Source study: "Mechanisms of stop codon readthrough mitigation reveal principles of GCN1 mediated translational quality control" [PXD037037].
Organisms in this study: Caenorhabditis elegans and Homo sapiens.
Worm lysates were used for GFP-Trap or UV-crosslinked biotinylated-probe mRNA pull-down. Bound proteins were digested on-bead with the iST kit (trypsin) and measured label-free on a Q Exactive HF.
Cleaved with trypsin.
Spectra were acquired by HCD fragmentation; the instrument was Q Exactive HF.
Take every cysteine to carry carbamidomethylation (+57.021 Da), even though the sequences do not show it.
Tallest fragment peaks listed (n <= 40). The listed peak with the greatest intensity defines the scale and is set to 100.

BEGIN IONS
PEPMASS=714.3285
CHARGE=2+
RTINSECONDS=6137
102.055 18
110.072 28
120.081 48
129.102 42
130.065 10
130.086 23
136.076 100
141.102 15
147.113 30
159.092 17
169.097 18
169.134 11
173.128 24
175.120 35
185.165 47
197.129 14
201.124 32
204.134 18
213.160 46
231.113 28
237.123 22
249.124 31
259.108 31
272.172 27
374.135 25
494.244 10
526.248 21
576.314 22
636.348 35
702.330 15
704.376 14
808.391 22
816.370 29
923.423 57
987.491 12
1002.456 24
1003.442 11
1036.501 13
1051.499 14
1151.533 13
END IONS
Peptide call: EFDLN[Deamidated]GDGYIQR, probability 99%
PTMs: deamidation on N5 | Molecular formula: C62H90N16O23 | Calculated monoisotopic mass: 1426.6365 Da | Mass error: +4.2 ppm | Bonds covered: 6 of 11 | Source protein: EF-hand domain-containing protein (cal-5, Q18136) | Location: 29-40 | Taxon: Caenorhabditis elegans | Precursor neutral mass: 1426.642 Da
Peak assignments: a_1 = 102.055, Imm-F = 120.081, Imm-Y = 136.076, y_1 = 175.120, a_2 = 249.124, b_2-18 = 259.108, b_3-18 = 374.135, y_5 = 636.348, y_7 = 808.391, y_8 = 923.423, y_9 = 1036.501, y_10 = 1151.533